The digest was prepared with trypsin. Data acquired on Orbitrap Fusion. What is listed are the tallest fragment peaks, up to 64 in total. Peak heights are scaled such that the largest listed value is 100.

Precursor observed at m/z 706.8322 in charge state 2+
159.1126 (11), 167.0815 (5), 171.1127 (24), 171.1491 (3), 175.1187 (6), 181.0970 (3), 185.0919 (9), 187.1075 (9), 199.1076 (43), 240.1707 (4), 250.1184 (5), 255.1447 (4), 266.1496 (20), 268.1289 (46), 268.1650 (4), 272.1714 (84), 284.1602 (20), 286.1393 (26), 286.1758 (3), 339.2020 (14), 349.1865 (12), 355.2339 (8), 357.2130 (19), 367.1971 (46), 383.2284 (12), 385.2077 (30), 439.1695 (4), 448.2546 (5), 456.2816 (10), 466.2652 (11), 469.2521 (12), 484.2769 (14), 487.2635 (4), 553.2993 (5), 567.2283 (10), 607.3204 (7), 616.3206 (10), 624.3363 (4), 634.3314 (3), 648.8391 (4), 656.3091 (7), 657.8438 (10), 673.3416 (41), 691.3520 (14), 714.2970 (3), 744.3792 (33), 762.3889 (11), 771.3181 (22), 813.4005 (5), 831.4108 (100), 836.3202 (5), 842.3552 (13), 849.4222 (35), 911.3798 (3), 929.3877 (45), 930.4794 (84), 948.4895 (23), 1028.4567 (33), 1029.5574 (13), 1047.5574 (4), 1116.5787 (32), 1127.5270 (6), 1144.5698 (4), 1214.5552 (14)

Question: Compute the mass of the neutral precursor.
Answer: From (m/z − 1.00728) × 2 we get 1411.650 Da.

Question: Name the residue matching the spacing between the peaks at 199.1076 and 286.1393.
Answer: Observed 87.0317, residue mass 87.0320, matched to serine (S).

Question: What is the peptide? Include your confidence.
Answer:
1) TPSVVSAGFGAS(+79.97)PR	near certain, 99%

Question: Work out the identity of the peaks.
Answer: 159.11 [int(SV-CO)], 167.08 [int(PS-H2O)], 171.11 [a2], 175.12 [y1], 181.10 [b2-H2O], 185.09 [int(PS)], 187.11 [int(SV)], 199.11 [b2], 255.14 [y2-NH3], 266.15 [int(PSV-H2O)], 268.13 [b3-H2O], 268.17 [int(SVV-H2O)], 272.17 [y2], 284.16 [int(PSV)], 286.14 [b3], 286.18 [int(SVV)], 357.21 [a4], 367.20 [b4-H2O], 383.23 [int(PSVV)], 385.21 [b4], 439.17 [y3], 456.28 [a5], 466.27 [b5-H2O], 469.25 [y5-H3PO4], 484.28 [b5], 553.30 [b6-H2O], 567.23 [y5], 607.32 [y13-H3PO4 2+], 616.32 [y6-H3PO4], 624.34 [b7-H2O], 656.31 [y13 2+], 657.84 [prec-H3PO4 2+], 673.34 [y7-H3PO4], 714.30 [y6], 744.38 [y8-H3PO4], 771.32 [y7], 831.41 [y9-H3PO4], 842.36 [y8], 911.38 [y9-H2O], 929.39 [y9], 930.48 [y10-H3PO4], 1028.46 [y10], 1116.58 [y12-H3PO4], 1127.53 [y11], 1214.56 [y12]

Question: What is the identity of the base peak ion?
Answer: m/z 831.4108 is due to y9-H3PO4, that is, the last 9 residues (SAGFGASPR), charge 1+ after loss of phosphoric acid.

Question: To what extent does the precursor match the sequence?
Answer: Theoretical m/z 706.8321; mass error +0.1 ppm.

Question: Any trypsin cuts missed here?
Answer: Zero missed sites.